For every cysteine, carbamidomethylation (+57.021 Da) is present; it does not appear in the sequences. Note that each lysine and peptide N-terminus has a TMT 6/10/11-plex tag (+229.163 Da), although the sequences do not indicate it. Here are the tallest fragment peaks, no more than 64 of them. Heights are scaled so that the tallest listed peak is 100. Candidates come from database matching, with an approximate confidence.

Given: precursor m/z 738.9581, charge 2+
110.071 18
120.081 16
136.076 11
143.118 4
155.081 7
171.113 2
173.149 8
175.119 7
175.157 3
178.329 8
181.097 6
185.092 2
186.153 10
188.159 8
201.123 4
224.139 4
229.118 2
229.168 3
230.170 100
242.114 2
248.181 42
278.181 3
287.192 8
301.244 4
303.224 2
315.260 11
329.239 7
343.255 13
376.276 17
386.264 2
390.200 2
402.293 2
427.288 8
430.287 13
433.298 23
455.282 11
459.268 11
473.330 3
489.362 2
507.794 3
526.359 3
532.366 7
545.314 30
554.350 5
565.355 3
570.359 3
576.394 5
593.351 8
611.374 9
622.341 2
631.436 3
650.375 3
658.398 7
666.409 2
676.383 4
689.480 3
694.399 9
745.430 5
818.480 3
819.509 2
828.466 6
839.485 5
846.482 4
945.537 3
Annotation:
ion	m/z
y1	376.276
y2	433.298
y3	532.366
y4	631.436
y6	819.509
b1	343.255
b2	430.287
b3	545.314
b4	658.398
b5	745.430
b6	846.482
b6-H2O	828.466
a1	315.260
a2	402.293
a6	818.480
intact tag	230.170
First choice: LSDISTVVGK (prob. 99%)
Elemental formula: C60[13C]8H119N13[15N]2O20 | Theoretical neutral mass: 1475.8965 Da | Precursor mass error: +3.5 ppm | Share of listed intensity explained: 45% | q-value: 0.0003 | Taxon: Homo sapiens | Order not fixed by the main ion series: none

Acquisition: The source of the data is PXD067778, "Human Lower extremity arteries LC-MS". Species sampled: Homo sapiens. Sample conditions: material: lower extremity artery. Cleaved with trypsin. Data were collected with HCD fragmentation on TripleTOF 5600.